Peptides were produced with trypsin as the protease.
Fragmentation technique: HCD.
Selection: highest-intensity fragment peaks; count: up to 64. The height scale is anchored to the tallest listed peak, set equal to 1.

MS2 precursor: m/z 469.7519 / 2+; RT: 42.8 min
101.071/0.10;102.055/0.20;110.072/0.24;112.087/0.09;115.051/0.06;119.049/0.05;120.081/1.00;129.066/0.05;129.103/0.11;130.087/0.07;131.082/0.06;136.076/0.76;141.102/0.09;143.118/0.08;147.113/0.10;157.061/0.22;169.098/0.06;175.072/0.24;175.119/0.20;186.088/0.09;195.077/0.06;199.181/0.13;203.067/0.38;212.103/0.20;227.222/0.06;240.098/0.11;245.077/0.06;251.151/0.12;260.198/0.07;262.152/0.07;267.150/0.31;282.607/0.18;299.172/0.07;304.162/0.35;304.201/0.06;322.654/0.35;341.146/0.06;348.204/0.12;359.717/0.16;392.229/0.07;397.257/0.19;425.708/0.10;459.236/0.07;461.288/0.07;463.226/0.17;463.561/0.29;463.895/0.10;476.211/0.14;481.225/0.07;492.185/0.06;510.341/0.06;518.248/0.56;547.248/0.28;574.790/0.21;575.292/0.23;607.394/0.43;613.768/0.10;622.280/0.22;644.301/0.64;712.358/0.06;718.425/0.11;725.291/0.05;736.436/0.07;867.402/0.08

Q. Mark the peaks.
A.
y1	147.11
y2	260.20
y3	397.26
y4	510.34
y5	607.39
y5(2+)	304.20
y6	736.44
b2	203.07
y1-H2O	129.10
y1-NH3	130.09
y6-H2O	718.43
y6-H2O(2+)	359.72
a2	175.07
E immonium	102.06
H immonium	110.07

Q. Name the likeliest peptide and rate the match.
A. SDEPIHLK [very high]

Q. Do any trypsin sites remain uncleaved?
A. Zero.